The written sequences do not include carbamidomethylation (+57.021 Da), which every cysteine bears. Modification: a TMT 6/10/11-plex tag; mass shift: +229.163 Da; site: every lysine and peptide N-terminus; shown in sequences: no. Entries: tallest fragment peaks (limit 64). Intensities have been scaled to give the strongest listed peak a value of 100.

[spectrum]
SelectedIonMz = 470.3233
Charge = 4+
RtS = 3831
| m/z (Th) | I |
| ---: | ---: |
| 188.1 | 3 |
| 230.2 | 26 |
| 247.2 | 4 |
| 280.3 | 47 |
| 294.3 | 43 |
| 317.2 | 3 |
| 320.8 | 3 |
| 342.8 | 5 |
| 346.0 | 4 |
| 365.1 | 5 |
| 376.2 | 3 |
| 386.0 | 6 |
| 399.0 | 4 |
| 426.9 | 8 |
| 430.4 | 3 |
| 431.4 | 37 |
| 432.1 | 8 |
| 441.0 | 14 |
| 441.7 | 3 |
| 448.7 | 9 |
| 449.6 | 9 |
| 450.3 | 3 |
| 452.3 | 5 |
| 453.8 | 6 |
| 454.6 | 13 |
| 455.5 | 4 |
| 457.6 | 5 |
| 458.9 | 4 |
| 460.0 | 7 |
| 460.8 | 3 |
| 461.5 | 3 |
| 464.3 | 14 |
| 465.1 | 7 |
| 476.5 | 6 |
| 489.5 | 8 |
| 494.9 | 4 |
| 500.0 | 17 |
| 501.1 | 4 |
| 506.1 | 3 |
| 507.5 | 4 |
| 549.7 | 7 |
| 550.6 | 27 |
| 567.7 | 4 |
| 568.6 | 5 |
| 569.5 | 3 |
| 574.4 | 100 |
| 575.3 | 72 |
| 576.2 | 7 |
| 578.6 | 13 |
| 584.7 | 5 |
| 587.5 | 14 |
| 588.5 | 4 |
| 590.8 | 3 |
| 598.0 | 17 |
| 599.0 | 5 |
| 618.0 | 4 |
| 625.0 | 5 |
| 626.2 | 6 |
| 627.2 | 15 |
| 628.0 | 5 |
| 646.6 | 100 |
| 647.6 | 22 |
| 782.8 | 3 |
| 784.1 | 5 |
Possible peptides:
* KPPVAPKPK [0.99]
Modifications: only the fixed ones
Calculated monoisotopic mass: 1877.2638 Da
Mass error: +0.2 ppm
Explained intensity: 32%
Bond coverage: 5 of 8
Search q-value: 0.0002
Protein: FYVE, RhoGEF and PH domain-containing protein 6 (FGD6, Q6ZV73)
Protein's organism: Homo sapiens
Order taken from the database: P3-V4, P6-P8
Marked peaks: y1 (376.2), y4++ (464.3), y5++ (500.0), y7++ (598.0), y8++ (646.6), y8+++ (431.4), b1 (587.5), b1++ (294.3), b4++ (441.0), b1 iso1 (588.5)

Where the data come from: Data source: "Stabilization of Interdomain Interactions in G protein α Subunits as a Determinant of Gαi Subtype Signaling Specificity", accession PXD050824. The sample material stems from Homo sapiens. On-bead tryptic digestion of proximity-labeled proteins, TMT 11-plex labeling, high-pH reversed-phase fractionation into eight fractions; nanoLC C18 50 cm, Orbitrap Fusion with multinotch SPS-MS3 quantitation. Protein digestion was performed with trypsin. Acquired on Orbitrap Fusion with CID. Expect fragment mass errors of up to 0.5 m/z.